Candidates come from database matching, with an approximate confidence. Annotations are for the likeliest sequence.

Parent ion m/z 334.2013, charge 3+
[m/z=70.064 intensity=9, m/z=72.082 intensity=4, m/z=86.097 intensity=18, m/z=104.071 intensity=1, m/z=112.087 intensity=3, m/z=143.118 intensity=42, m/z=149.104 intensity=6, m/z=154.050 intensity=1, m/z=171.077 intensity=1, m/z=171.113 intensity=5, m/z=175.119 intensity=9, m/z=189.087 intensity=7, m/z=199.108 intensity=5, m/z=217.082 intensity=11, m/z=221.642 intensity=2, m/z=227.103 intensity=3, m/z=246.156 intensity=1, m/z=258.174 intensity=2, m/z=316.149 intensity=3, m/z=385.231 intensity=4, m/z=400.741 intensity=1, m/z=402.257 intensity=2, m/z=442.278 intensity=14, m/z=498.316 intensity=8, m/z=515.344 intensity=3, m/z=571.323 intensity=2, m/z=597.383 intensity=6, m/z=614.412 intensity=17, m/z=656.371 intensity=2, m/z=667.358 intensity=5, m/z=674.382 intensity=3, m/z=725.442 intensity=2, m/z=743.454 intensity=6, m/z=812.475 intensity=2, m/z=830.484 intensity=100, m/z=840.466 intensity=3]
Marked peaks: imm(V) at 72.082; imm(L/I) at 86.097; imm(R-NH3) at 112.087; a2+ at 143.118; b2+ at 171.113; y1+ at 175.119; internal-SE-CO at 189.087; internal-SE at 217.082; y4++ at 258.174; internal-SEV at 316.149; y3-NH3+ at 385.231; y3+ at 402.257; y4-NH3+ at 498.316; y4+ at 515.344; y5-NH3+ at 597.383; y5+ at 614.412; y6-H2O+ at 725.442; y6+ at 743.454; y7-H2O+ at 812.475; y7+ at 830.484
Ranking:
1) GISEVLARR - 0.99
Formula: C42H77N15O13
Calculated monoisotopic mass: 999.5825 Da
Matched intensity: 81%
Bond coverage: 6 of 8
Protein: Mitofusin-2 (MFN2, O95140)
Protein's organism: Homo sapiens
Residues the ladder does not order: G1-I2, A7-R8

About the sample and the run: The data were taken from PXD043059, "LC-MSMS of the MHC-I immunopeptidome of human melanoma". Species sampled: Homo sapiens. Experimental condition: extract: MHC class I immunoprecipitated peptides. No enzymatic digestion preceded the measurement of these peptides. Which instrument? orbitrap.